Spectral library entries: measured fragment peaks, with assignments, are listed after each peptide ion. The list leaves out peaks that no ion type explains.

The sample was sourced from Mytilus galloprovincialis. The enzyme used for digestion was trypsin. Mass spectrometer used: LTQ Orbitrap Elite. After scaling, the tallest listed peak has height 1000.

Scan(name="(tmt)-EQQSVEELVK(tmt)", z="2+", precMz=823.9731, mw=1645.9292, peak_list={230.170: (1000, "intact tag"), 331.217: (157, "a1+"), 359.211: (234, "b1+"), 376.275: (465, "y1+"), 475.343: (196, "y2+"), 487.270: (399, "b2+"), 587.334: (129, "a3+"), 588.426: (132, "y3+"), 615.327: (335, "b3+"), 674.364: (106, "a4+"), 702.360: (277, "b4+"), 801.423: (176, "b5+"), 846.509: (131, "y5+"), 930.470: (220, "b6+"), 1031.512: (159, "a7+"), 1032.603: (117, "y7+"), 1059.518: (362, "b7+")})
ID confidence: almost certain

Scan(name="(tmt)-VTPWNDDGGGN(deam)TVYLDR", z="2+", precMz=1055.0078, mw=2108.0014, peak_list={112.087: (38, "Imm-R-NH3"), 136.076: (156, "Imm-Y"), 158.092: (64, "y1-NH3+"), 175.119: (548, "y1+"), 201.124: (35, "internal-TV"), 230.170: (1000, "intact tag"), 256.145: (149, "internal-PW-CO"), 273.119: (109, "y2-NH3+"), 284.139: (77, "internal-PW"), 287.099: (34, "internal-DGGG"), 290.145: (90, "y2+"), 301.244: (600, "a1+"), 329.238: (566, "b1+"), 364.187: (32, "internal-TVY"), 386.204: (51, "y3-NH3+"), 392.183: (46, "internal-YLD"), 402.290: (130, "a2+"), 412.277: (40, "b2-H2O+"), 430.286: (358, "b2+"), 513.208: (37, "internal-PWND"), 549.268: (60, "y4-NH3+"), 566.293: (71, "y4+"), 628.236: (41, "internal-PWNDD"), 665.362: (91, "y5+"), 685.426: (39, "a4+"), 713.419: (63, "b4+"), 766.409: (395, "y6+"), 1052.503: (470, "y10+"), 1167.523: (161, "y11+"), 1282.548: (96, "y12+"), 1379.577: (32, "y13-NH3+"), 1396.583: (64, "y13+"), 1582.672: (46, "y14+"), 1583.663: (58, "y14+ isotope"), 1679.723: (219, "y15+")})
ID confidence: almost certain

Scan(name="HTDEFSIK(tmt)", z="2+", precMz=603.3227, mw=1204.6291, peak_list={110.071: (1000, "Imm-H"), 120.081: (38, "Imm-F"), 211.119: (85, "a2+"), 221.103: (36, "b2-H2O+"), 230.170: (609, "intact tag"), 239.114: (171, "b2+"), 346.123: (47, "internal-TDE"), 354.141: (54, "b3+"), 376.276: (354, "y1+"), 483.181: (23, "b4+"), 489.360: (108, "y2+"), 576.391: (133, "y3+"), 699.270: (25, "b6-H2O+"), 723.461: (65, "y4+"), 852.500: (91, "y5+"), 967.529: (60, "y6+"), 1050.564: (27, "y7-H2O+"), 1068.568: (71, "y7+")})
ID confidence: almost certain